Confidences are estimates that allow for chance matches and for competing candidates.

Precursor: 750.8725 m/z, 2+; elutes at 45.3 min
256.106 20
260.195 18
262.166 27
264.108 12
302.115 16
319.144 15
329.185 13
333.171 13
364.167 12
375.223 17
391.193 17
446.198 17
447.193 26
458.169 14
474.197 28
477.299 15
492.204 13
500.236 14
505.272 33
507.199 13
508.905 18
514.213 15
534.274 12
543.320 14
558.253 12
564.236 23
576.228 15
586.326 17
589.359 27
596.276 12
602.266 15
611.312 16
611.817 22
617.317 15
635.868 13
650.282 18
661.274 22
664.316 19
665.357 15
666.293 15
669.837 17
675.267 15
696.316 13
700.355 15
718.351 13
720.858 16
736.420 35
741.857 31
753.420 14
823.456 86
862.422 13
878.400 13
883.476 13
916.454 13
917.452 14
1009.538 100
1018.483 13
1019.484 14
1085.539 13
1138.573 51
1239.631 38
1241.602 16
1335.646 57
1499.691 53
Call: FNTEWSFLTDLK
Estimated confidence: 99%
Lower-ranked matches: none
Modified residues: none | Chemical formula: C71H101N15O21 | Monoisotopic mass: 1499.7296 Da | Explained intensity: 45% | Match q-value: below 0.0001 | Residues whose order the peaks leave open: F1-N2, L8-T9, L11-K12
Ion assignments: 260.20 = y2; 375.22 = y3; 474.20 = b4-H2O; 492.20 = b4; 505.27 = y8++; 534.27 = internal-WSFL; 589.36 = y5; 611.31 = y10-H2O++; 611.82 = y10-H2O++ iso1; 661.27 = b5-NH3; 736.42 = y6; 741.86 = precursor-H2O++; 823.46 = y7; 1009.54 = y8; 1138.57 = y9; 1239.63 = y10; 1335.65 = y11-H2O

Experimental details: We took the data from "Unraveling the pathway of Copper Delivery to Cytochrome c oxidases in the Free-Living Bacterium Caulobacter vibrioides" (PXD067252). The origin of the sample is Caulobacter vibrioides NA1000. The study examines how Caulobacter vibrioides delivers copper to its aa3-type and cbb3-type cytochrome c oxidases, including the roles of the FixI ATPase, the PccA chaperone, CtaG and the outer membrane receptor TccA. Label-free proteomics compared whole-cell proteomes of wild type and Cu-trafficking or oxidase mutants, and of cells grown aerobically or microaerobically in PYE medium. Experimental condition: strain: NA1000; material: whole cells. The protease used was trypsin. The mass spectrometer used for acquisition was timsTOF Pro.